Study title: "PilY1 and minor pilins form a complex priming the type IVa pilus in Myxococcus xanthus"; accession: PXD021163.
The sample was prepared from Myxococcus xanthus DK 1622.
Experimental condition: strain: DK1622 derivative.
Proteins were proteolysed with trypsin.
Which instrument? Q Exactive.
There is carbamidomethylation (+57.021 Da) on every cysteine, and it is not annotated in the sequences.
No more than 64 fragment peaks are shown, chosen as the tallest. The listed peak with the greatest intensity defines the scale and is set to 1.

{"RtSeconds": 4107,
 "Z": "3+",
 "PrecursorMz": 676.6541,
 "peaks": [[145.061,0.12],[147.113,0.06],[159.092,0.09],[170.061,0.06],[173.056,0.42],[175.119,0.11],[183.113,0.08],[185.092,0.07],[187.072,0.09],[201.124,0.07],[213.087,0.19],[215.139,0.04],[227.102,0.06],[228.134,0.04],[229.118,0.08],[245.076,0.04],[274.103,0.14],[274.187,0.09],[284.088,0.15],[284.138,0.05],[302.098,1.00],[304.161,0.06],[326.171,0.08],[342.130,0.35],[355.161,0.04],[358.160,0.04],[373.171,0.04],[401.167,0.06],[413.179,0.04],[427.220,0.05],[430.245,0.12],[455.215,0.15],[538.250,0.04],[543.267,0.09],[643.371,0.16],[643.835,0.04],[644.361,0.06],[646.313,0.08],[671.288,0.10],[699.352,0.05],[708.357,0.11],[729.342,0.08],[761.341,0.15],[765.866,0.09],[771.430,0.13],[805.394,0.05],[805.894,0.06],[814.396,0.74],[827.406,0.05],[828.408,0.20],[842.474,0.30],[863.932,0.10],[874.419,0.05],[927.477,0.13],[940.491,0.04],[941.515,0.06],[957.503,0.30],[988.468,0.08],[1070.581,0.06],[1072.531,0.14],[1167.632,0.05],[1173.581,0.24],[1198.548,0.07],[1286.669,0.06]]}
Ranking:
* DGEVPDELTDWQGRPWK - 99%
PTMs: none
Molecular formula: C90H130N24O30
Calculated mass: 2026.9385 Da
Matched intensity: 72%
Backbone bonds with an ion: 13 of 16
Source protein: Phosphoenolpyruvate carboxykinase [GTP] (pckG, Q1DCV2)
Location: 351-367
Organism: Myxococcus xanthus
Measured neutral mass: 2026.940 Da
Interpreted peaks:
a2 145.06
y1 147.11
immonium W 159.09
b2 173.06
int. PD-CO 185.09
int. GE 187.07
int. EV-CO 201.12
int. PD 213.09
int. LT 215.14
int. EV 229.12
int. DE 245.08
a3 274.10
b3-H2O 284.09
int. PW 284.14
b3 302.10
int. EVP 326.17
int. PDE 342.13
int. DEL 358.16
a4 373.17
b4 401.17
y3 430.25
int. PDEL 455.22
y5 643.37
y10²⁺ 643.84
int. PDELTD 671.29
y11-H2O²⁺ 699.35
y11²⁺ 708.36
y12²⁺ 765.87
y6 771.43
y13-H2O²⁺ 805.39
y13-H2O²⁺ iso1 805.89
y13²⁺ 814.40
y14²⁺ 863.93
y7 957.50
y8 1072.53
y9 1173.58
y10 1286.67